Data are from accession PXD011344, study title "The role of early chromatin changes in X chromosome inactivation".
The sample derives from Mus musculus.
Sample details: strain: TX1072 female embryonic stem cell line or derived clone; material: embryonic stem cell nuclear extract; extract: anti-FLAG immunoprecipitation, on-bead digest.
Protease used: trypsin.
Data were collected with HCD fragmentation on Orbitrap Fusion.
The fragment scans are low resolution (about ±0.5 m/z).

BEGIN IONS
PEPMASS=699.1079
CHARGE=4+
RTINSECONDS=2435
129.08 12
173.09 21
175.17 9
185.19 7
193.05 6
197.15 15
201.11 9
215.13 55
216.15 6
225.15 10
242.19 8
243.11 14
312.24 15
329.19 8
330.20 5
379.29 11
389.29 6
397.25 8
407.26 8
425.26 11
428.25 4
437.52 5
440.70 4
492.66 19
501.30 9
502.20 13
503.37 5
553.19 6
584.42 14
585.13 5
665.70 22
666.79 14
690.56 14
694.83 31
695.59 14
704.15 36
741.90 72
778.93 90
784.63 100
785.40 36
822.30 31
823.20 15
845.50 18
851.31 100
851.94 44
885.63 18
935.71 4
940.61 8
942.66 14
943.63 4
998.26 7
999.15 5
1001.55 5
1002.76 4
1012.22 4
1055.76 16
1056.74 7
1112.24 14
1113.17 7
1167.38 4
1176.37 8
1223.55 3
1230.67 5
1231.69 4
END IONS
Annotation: 175.17 [y_1+]; 389.29 [y_3+]; 502.20 [y_4+]; 437.52 [y_7++]; 1001.55 [y_8+]; 501.30 [y_8++]; 1230.67 [y_10+]; 584.42 [y_14+++]; 940.61 [y_15++]; 998.26 [y_16++]; 1055.76 [y_17++]; 704.15 [y_17+++]; 1112.24 [y_18++]; 741.90 [y_18+++]; 1176.37 [y_19++]; 784.63 [y_19+++]; 822.30 [y_20+++]; 851.31 [y_21+++]; 243.11 [b_2+]; 225.15 [b_2-H2O+]; 312.24 [b_3-H2O+]; 425.26 [b_4-H2O+]; 553.19 [b_5-H2O+]; 215.13 [a_2+]; 665.70 [y_11++ or y_16+++]; 694.83 [prec-H2O++++]; 503.37 [y_4+ 13C]; 1231.69 [y_10+ 13C]
Best hit: ELSIQIDDERQHVNDQKDQLTLR
Estimated confidence: almost certain
Modified residues: none
Molecular formula: C116H193N37O43
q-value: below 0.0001
Precursor neutral mass: 2792.402 Da
Order taken from the database: E1-L2, R10-V13, N14-D15, K17-Q19, T21-L22